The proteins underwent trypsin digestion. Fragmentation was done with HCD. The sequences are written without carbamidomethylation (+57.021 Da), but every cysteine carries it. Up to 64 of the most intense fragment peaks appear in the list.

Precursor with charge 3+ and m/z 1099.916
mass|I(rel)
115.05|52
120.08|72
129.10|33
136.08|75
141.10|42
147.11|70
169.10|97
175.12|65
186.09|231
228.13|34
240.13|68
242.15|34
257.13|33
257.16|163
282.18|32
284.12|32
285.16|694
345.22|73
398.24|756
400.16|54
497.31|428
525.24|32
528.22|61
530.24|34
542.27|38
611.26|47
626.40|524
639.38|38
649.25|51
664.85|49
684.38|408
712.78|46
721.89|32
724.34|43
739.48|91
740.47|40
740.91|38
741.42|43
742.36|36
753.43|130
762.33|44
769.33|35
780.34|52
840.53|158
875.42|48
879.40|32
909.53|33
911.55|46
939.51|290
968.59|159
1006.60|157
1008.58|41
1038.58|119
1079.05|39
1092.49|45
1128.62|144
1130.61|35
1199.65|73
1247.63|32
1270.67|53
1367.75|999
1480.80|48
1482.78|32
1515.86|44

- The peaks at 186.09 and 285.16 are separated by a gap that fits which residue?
  Here the gap is 99.07, a match for valine (V) with its residue mass of 99.07.

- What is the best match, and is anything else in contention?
  * (carb)-AAVLVQQWVSYADTELIPAACGATLPALGLR - 99%

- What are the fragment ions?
  b1 (115.05) | imm(Y) (136.08) | int. PA-28 (141.10) | int. PA (169.10) | y1 (175.12) | b2 (186.09) | int. VQ (228.13) | int. PAA (240.13) | int. ALG (242.15) | int. QQ (257.13) | a3 (257.16) | int. IPA (282.18) | b3 (285.16) | y3 (345.22) | b4 (398.24) | int. PAAC (400.16) | b5 (497.31) | int. PAACGA (528.22) | int. VQQW (542.27) | y6 (626.40) | y14^2 (684.38) | y7 (739.48) | b7 (753.43) | y8 (840.53) | b8 (939.51) | y10 (968.59) | b9 (1038.58) | y11 (1128.62) | y12 (1199.65) | b11-18 (1270.67) | y14 (1367.75)

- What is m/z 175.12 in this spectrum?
  The ion observed at m/z 175.12 is y1. It represents the last residue (R), charge 1+.

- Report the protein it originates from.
  Valine--tRNA ligase (VARS1, P26640), residues 92 to 122.